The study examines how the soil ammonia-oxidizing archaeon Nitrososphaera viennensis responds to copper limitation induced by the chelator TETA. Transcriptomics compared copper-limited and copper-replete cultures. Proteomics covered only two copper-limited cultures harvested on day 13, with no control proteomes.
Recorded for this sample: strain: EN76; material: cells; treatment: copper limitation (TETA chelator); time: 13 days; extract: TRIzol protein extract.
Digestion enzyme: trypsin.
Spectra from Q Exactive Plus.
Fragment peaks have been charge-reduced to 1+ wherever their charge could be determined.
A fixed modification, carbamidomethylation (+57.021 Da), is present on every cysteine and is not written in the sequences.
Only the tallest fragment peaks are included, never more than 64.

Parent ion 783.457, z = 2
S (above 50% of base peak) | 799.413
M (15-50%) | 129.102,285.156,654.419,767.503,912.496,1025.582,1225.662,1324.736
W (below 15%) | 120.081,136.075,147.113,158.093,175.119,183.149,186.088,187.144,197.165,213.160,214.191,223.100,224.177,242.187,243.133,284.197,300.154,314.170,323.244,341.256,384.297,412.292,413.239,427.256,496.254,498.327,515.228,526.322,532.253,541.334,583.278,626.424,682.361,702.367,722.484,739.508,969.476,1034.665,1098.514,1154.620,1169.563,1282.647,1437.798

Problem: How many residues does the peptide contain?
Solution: It contains 14 residues.

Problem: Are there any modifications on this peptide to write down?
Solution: No, none.

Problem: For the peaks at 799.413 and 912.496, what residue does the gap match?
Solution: The two peaks differ by 113.083; this matches leucine or isoleucine (L/I), residue mass 113.084.

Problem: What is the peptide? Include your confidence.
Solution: KLVAELIPAVPMER, probability 0.99

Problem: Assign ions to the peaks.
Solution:
175.119: y1
532.253: y4
702.367: y6
799.413: y7
912.496: y8
1025.582: y9
1154.620: y10
1225.662: y11
1324.736: y12
242.187: b2
341.256: b3
412.292: b4
541.334: b5
654.419: b6
767.503: b7
1034.665: b10
158.093: y1-NH3
515.228: y4-NH3
224.177: b2-H2O
323.244: b3-H2O
214.191: a2
384.297: a4
626.424: a6
739.508: a7
213.160: internal LV
243.133: internal EL
284.197: internal LVA
300.154: internal VAE
314.170: internal AEL
413.239: internal LVAE
427.256: internal AELI

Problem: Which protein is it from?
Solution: Purine nucleoside phosphorylase (NVIE_017220, A0A060HR46), residues 237 to 250.